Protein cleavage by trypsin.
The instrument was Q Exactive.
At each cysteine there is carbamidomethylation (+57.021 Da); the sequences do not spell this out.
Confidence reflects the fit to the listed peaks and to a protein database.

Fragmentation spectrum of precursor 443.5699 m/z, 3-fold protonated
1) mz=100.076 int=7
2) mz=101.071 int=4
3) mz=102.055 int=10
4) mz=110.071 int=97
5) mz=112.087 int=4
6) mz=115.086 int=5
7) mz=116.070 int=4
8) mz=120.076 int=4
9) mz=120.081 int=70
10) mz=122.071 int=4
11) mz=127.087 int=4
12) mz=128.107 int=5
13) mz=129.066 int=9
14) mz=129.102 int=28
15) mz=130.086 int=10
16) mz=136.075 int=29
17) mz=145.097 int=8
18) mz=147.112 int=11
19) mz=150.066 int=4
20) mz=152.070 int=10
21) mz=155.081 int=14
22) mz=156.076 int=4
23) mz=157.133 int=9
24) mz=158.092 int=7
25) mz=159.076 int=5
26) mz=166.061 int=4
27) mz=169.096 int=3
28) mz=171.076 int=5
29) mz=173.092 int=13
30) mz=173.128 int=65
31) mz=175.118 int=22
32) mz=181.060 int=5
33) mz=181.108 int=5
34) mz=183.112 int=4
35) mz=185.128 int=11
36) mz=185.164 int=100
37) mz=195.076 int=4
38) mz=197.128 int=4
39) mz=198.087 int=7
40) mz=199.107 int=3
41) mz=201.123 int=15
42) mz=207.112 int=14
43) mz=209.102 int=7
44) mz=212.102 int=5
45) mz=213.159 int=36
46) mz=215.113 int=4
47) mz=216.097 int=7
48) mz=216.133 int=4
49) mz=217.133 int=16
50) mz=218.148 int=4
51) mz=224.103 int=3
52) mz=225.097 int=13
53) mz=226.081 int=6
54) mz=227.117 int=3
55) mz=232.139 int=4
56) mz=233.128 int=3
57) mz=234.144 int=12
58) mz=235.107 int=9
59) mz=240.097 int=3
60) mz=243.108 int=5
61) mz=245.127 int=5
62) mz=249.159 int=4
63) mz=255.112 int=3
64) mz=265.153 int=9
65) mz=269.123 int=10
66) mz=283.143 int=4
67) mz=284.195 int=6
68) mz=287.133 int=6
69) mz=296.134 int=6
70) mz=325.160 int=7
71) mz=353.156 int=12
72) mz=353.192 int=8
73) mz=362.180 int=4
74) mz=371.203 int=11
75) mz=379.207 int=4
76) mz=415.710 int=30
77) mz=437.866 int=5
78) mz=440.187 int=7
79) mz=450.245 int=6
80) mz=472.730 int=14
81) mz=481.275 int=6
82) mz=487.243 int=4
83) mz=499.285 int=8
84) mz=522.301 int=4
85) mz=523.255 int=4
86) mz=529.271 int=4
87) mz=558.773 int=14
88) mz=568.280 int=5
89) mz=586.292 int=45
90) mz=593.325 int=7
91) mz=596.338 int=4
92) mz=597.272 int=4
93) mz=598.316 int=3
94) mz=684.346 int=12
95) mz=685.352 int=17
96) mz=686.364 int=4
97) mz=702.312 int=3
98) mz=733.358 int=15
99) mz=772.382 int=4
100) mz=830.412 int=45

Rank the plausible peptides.
VIATNPFGSAHSK, probability 99%

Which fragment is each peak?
{"110.071": "imm. H", "120.081": "imm. F", "129.102": "y1-H2O", "130.086": "y1-NH3", "145.097": "internal AT-CO", "147.112": "y1", "155.081": "internal AT-H2O", "157.133": "internal IA-CO", "159.076": "internal SA", "173.092": "internal AT", "181.108": "internal AH-CO", "185.128": "internal IA", "185.164": "a2", "198.087": "internal TN-H2O", "209.102": "internal AH", "212.102": "internal NP", "213.159": "b2", "216.097": "internal TN", "216.133": "y2-H2O", "217.133": "internal PF-CO", "225.097": "internal HS", "234.144": "y2", "245.127": "internal PF", "269.123": "internal ATN-H2O", "284.195": "b3", "287.133": "internal ATN", "296.134": "internal SAH", "353.156": "internal GSAH", "353.192": "y3-H2O", "371.203": "y3", "415.710": "y8²⁺", "472.730": "y9²⁺", "481.275": "b5-H2O", "499.285": "b5", "523.255": "y10²⁺", "529.271": "y5", "558.773": "y11²⁺", "568.280": "y6-H2O", "586.292": "y6", "596.338": "b6", "597.272": "internal PFGSAH", "733.358": "y7", "830.412": "y8"}

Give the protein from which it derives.
Immunoglobulin I-set domain containing protein (Bm2092, A0A4E9FFJ6), residues 5414 to 5426 (shared; other genes: 1).